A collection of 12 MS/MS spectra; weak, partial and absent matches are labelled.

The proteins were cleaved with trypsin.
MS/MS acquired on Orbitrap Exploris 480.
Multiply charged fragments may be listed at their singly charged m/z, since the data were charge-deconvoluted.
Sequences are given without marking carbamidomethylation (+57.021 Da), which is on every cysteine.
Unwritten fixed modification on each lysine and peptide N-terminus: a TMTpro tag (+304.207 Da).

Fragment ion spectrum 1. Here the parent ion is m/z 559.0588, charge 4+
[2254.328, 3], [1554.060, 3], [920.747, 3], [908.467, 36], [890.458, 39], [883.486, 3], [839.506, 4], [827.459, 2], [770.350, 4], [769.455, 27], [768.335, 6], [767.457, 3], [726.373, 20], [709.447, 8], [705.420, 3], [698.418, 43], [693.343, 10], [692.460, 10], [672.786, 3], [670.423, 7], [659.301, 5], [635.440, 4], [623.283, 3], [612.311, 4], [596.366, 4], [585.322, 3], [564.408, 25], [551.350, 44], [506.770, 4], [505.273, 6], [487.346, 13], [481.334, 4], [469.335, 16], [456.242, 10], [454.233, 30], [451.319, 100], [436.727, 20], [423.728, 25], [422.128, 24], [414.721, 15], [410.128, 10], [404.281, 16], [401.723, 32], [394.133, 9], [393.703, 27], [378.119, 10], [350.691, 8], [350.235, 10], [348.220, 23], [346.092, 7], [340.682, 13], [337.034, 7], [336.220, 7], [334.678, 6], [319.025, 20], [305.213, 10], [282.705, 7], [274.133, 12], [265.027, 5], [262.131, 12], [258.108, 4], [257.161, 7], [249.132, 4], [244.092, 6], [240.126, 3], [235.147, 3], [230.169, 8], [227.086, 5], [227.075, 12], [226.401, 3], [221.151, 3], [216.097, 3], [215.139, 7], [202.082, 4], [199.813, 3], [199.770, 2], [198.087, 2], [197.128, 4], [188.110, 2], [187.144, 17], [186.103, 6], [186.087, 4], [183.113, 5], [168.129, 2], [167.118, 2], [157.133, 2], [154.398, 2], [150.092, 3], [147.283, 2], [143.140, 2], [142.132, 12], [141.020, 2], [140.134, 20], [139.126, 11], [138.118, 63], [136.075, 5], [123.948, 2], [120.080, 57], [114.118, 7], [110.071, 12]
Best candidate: VFFANSGAEANEGAIK, 0.99
Intensity explained: 31%
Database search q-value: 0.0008
Assignments:
451.319 y1
564.408 y2
282.705 y2 2+
635.440 y3
692.460 y4
404.281 b1
551.350 b2
698.418 b3
769.455 b4
670.423 a3
198.087 internal SGA-H2O
216.097 internal SGA
258.108 internal GAE
120.080 imm F
305.213 cleaved tag

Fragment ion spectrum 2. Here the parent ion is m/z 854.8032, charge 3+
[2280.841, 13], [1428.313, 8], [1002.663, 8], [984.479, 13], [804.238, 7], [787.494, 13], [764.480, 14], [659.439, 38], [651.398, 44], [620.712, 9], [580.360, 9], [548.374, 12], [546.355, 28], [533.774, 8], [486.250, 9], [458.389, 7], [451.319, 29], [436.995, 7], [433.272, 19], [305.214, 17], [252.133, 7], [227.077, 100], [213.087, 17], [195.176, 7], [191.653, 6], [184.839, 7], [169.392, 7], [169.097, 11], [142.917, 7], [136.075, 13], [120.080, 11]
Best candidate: QILQETGNEPDPATLAEK, 0.90
Intensity explained: 42%
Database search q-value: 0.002
Assignments:
451.319 y1
580.360 y2
651.398 y3
764.480 y4
433.272 b1
546.355 b2
659.439 b3
787.494 b4
305.214 cleaved tag

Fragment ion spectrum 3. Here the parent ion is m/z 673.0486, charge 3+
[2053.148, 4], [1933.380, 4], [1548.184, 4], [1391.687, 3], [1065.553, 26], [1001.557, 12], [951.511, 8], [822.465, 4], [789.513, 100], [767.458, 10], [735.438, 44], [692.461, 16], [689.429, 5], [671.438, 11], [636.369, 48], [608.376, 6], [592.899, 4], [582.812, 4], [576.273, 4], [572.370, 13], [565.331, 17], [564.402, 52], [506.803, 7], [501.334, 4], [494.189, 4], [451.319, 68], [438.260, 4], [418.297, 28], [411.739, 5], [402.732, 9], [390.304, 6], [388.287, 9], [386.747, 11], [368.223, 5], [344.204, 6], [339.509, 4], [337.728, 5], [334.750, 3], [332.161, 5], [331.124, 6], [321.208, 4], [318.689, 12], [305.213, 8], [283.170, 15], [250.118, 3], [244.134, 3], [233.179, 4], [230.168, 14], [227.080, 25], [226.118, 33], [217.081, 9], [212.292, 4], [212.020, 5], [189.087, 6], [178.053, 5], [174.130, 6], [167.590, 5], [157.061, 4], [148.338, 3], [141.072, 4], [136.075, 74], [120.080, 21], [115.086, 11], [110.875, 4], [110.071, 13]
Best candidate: LM[Oxidation]AVSENYPQLK, 0.99
Intensity explained: 70%
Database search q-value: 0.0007
Assignments:
451.319 y1
564.402 y2
692.461 y3
789.513 y4
418.297 b1
565.331 b2
636.369 b3
735.438 b4
822.465 b5
951.511 b6
1065.553 b7
386.747 y4-NH3 2+
501.334 b2-CH4SO
572.370 b3-CH4SO
671.438 b4-CH4SO
1001.557 b7-CH4SO
390.304 a1
608.376 a3
189.087 internal SE-CO
217.081 internal SE
226.118 internal PQ
331.124 internal SEN
494.189 internal SENY
136.075 imm Y
305.213 cleaved tag

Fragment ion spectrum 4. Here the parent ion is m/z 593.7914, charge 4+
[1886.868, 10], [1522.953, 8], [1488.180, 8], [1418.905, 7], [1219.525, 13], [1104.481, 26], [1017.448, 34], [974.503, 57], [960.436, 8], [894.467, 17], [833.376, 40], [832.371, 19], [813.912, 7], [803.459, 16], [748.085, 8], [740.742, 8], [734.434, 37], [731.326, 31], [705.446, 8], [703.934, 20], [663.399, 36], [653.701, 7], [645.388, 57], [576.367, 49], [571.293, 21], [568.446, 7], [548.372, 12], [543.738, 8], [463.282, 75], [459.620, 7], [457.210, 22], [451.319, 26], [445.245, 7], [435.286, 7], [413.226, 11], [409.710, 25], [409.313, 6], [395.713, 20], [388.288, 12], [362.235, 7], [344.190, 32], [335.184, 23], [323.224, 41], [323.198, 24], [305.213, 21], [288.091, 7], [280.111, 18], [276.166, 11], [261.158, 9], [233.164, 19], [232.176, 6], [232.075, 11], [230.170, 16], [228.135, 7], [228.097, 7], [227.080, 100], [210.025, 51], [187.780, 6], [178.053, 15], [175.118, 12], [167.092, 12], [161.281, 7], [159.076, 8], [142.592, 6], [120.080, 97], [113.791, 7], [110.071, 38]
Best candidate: GTLSACFLNSGQTCSAHTR, 0.99
Intensity explained: 49%
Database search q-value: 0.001
Assignments:
175.118 y1
276.166 y2
413.226 y3
571.293 y5
731.326 y6
832.371 y7
960.436 y8
1017.448 y9
1104.481 y10
362.235 b1
463.282 b2
576.367 b3
663.399 b4
734.434 b5
894.467 b6
543.738 y10-H2O 2+
645.388 b4-H2O
435.286 a2
548.372 a3
159.076 internal SA
228.135 internal LN
232.075 internal AC
233.164 internal FL-CO
261.158 internal FL
110.071 imm H
120.080 imm F
305.213 cleaved tag

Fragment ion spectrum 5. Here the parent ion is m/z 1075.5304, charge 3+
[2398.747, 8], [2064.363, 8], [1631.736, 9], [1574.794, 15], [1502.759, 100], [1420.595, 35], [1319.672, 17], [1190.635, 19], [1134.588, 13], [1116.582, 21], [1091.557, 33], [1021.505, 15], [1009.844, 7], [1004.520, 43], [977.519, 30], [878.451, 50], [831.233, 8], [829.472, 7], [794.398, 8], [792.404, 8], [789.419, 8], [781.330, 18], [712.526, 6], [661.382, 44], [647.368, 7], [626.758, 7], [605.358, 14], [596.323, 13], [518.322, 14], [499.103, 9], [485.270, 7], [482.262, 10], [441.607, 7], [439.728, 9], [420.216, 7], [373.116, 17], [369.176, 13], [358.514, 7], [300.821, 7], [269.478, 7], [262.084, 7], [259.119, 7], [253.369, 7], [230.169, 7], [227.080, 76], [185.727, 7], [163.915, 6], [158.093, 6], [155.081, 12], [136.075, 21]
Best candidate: QLDPATGEYTLTPLPAPCVDTGMGMER, 0.60
Assignments:
781.330 y7
626.758 y11 2+
1420.595 y13
661.382 b3
829.472 b5
1116.582 b8
158.093 y1-NH3
136.075 imm Y

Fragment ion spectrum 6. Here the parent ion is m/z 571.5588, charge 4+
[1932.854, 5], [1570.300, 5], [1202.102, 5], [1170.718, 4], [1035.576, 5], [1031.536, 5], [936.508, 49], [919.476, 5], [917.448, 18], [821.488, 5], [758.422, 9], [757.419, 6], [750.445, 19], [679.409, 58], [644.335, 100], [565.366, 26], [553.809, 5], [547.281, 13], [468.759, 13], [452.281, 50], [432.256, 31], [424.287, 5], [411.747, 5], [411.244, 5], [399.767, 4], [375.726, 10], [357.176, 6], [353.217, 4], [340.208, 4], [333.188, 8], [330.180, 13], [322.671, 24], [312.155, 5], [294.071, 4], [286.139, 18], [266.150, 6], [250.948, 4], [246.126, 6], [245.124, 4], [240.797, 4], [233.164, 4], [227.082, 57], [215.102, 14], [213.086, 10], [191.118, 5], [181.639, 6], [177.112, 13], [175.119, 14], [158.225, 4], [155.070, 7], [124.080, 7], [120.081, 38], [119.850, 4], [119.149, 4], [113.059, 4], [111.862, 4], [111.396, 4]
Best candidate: FLNAADVAFLCLPDVASR, 0.99
Intensity explained: 69%
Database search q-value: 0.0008
Assignments:
175.119 y1
333.188 y3
432.256 y4
547.281 y5
644.335 y6
322.671 y6 2+
757.419 y7
917.448 y8
452.281 b1
565.366 b2
679.409 b3
750.445 b4
821.488 b5
936.508 b6
1035.576 b7
245.124 y2-NH3
919.476 b6-NH3
424.287 a1
213.086 internal PD
215.102 internal DV
286.139 internal ADV
312.155 internal PDV
357.176 internal AADV
120.081 imm F

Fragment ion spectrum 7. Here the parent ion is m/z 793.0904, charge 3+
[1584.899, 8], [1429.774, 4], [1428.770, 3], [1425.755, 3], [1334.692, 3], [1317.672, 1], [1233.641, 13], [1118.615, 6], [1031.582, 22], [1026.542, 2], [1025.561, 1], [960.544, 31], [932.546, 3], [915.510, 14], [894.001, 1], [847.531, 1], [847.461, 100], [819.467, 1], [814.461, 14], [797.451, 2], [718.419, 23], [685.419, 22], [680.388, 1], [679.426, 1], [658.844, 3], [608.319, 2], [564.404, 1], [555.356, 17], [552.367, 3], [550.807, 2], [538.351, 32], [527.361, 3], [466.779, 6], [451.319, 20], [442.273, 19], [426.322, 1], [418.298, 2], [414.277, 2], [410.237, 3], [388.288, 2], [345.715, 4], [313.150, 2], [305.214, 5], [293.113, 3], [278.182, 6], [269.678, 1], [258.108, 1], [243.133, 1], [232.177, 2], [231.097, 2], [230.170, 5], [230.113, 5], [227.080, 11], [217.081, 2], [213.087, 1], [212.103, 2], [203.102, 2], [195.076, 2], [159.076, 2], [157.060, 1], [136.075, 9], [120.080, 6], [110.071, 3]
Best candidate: HLYEIASDTQTEFSK, 0.99
Intensity explained: 85%
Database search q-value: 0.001
Assignments:
451.319 y1
538.351 y2
269.678 y2 2+
685.419 y3
814.461 y4
915.510 y5
442.273 b1
555.356 b2
278.182 b2 2+
718.419 b3
847.461 b4
960.544 b5
1031.582 b6
1118.615 b7
1233.641 b8
1334.692 b9
1025.561 y6-H2O
1026.542 y6-NH3
550.807 b7-H2O 2+
608.319 b8-H2O 2+
658.844 b9-H2O 2+
414.277 a1
527.361 a2
819.467 a4
932.546 a5
159.076 internal AS
203.102 internal TE-CO
212.103 internal TQ-H2O
213.087 internal TE-H2O
217.081 internal DT
230.113 internal TQ
231.097 internal TE
243.133 internal EI
293.113 internal YE
110.071 imm H
120.080 imm F
136.075 imm Y
305.214 cleaved tag

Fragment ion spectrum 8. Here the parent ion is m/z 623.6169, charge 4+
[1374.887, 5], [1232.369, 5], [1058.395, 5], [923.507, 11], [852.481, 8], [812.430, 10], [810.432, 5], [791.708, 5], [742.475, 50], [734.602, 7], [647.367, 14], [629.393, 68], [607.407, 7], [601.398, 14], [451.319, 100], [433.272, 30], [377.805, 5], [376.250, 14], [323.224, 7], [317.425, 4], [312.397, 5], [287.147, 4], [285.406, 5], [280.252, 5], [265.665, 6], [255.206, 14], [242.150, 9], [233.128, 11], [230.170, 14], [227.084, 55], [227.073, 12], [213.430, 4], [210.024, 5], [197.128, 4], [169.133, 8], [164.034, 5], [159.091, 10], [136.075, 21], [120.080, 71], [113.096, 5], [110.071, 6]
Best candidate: AGPVIPVLQFQSVDEGVK, 0.90
Intensity explained: 59%
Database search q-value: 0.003
Assignments:
451.319 y1
607.407 y3
376.250 b1
433.272 b2
629.393 b4
742.475 b5
923.507 y14-NH3 2+
601.398 a4
169.133 internal PV-CO
197.128 internal PV
242.150 internal LQ
120.080 imm F

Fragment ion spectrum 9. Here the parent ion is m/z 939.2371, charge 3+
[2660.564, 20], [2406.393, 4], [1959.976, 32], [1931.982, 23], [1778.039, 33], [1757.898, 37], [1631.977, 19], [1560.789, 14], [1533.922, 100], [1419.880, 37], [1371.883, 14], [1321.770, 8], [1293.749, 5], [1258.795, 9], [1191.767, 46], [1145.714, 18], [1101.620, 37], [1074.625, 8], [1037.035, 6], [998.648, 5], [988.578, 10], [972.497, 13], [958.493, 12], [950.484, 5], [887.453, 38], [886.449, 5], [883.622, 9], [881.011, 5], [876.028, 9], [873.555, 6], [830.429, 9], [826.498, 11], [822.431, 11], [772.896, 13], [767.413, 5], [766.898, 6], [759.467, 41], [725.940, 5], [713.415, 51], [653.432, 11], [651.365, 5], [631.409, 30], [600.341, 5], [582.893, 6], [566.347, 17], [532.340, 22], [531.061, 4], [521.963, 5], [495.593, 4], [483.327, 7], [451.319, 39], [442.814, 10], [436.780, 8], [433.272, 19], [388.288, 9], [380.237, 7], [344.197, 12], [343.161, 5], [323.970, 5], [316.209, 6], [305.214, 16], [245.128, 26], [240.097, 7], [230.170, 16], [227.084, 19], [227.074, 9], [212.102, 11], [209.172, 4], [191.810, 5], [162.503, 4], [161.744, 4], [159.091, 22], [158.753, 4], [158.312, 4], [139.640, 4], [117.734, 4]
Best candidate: QVVQLDNPFVLLFDKK, 0.99
Intensity explained: 24%
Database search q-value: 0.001
Assignments:
451.319 y1
883.622 y2
998.648 y3
1145.714 y4
1258.795 y5
1371.883 y6
433.272 b1
532.340 b2
631.409 b3
759.467 b4
1101.620 b7
343.161 internal LDN
344.197 internal PFV
305.214 cleaved tag

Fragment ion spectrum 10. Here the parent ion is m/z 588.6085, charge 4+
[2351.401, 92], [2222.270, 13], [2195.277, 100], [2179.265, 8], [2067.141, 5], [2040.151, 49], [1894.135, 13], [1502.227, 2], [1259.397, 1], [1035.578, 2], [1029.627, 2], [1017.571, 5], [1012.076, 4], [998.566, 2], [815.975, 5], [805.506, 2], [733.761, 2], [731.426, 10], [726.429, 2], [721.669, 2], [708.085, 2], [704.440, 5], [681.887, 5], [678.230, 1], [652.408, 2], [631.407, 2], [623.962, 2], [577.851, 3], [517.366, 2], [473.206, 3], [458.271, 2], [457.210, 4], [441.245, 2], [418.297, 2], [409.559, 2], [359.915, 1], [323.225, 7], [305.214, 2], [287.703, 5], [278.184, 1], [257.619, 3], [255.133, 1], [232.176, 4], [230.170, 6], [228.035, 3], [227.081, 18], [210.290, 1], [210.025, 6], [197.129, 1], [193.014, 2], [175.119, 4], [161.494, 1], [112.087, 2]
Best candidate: IRFPETSGIGVKPVSR, 0.90
Intensity explained: 36%
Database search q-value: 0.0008
Assignments:
175.119 y1
458.271 y4
652.408 y10 2+
815.975 y13 2+
418.297 b1
287.703 b2 2+
681.887 b10 2+
731.426 b11 2+
1894.135 b12
726.429 b15 3+
441.245 y4-NH3
1029.627 y7-NH3
704.440 b3-NH3
2351.401 precursor
112.087 imm R-NH3
305.214 cleaved tag

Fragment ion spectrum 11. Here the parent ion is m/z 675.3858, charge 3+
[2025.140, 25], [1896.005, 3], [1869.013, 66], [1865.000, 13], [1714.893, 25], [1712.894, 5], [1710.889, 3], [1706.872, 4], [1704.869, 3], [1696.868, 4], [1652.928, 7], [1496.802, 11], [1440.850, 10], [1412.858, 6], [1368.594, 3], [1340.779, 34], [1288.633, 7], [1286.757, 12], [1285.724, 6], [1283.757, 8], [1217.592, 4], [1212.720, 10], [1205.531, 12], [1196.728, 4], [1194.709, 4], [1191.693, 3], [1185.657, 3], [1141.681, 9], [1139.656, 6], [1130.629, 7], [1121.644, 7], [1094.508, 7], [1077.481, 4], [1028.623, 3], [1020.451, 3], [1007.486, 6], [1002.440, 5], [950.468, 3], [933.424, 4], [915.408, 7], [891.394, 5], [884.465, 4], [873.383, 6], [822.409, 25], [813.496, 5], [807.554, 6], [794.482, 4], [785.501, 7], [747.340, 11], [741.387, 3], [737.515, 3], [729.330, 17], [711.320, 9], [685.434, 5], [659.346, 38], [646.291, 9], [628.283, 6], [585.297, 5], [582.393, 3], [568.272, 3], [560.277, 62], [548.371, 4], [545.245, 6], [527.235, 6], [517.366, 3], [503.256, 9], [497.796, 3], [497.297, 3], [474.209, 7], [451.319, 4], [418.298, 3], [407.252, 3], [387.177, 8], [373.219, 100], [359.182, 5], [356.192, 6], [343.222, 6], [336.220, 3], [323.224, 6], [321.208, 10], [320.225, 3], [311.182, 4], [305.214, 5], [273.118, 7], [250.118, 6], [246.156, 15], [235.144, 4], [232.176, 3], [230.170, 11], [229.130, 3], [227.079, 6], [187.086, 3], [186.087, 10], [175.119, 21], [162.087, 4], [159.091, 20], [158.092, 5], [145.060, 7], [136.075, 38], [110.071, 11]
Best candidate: KAGFEAAGVPDPTR, 0.99
Intensity explained: 22%
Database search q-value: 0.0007
Assignments:
175.119 y1
373.219 y3
585.297 y5
741.387 y7
737.515 b1
1141.681 b5
1212.720 b6
1283.757 b7
1340.779 b8
158.092 y1-NH3
356.192 y3-NH3
568.272 y5-NH3
1194.709 b6-H2O
305.214 cleaved tag

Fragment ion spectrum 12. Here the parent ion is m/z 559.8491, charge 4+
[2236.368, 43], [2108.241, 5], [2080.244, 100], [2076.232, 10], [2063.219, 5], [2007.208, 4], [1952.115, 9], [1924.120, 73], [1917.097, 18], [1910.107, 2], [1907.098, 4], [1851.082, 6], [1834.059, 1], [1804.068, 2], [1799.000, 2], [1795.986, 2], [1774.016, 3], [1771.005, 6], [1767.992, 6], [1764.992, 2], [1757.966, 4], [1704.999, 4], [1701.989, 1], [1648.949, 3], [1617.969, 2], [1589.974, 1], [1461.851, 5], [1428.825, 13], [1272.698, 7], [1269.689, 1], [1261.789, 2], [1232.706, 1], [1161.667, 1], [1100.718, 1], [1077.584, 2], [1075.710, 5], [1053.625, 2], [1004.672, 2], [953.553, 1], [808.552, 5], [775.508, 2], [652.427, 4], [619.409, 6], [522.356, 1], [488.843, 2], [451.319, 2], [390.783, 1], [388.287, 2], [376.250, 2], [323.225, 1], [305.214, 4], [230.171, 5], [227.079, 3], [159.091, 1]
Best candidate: AKPVAWAERPAK, 0.90
Intensity explained: 23%
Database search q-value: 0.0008
Assignments:
451.319 y1
522.356 y2
619.409 y3
775.508 y4
1161.667 y7
1232.706 y8
1428.825 y10
376.250 b1
808.552 b2
1004.672 b4
1075.710 b5
1261.789 b6
1617.969 b9
1589.974 a9
2236.368 precursor
159.091 imm W
305.214 cleaved tag